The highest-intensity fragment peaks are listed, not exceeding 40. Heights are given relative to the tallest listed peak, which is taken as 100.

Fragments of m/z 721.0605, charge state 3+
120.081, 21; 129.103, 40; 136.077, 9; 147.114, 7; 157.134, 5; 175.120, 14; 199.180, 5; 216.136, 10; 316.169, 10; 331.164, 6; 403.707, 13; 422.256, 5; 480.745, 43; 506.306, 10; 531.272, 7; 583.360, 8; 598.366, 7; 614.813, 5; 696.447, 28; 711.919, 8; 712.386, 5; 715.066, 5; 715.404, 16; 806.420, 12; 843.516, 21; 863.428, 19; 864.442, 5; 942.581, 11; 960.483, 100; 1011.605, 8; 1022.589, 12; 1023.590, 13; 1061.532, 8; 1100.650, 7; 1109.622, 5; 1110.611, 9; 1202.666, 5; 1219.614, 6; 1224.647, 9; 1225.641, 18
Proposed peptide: KINQVIFVSATPGPYELER
Confidence: 99%
Next best: none in contention
PTMs: none
Formula: C99H157N25O29
Share of listed intensity explained: 64%
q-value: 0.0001
Observed mass: 2160.160 Da
Stretches of unproven order: K1-V5, S9-A10, P14-E18
Ions assigned: imm(F) = 120.081, imm(Y) = 136.077, y1 = 175.120, y6^2 = 403.707, b7^2 = 422.256, y8^2 = 480.745, b9-18^2 = 506.306, y9^2 = 531.272, b5 = 583.360, b6 = 696.447, precursor-18^3 = 715.066, y6 = 806.420, b7 = 843.516, y7 = 863.428, b8 = 942.581, y8 = 960.483, b9-18 = 1011.605, y9 = 1061.532, b10 = 1100.650, y11 = 1219.614

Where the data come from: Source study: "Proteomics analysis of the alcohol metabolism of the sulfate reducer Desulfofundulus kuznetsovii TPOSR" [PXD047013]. Species sampled: Desulfofundulus sp. TPOSR. Recorded for this sample: strain: TPOSR (DSM 110707); genome: GCF_011393055.1; material: cells; treatment: lactate (20 mM) as electron donor; time: mid-exponential phase. Protein cleavage by trypsin. Instrument: Orbitrap Exploris 480; fragmentation: HCD.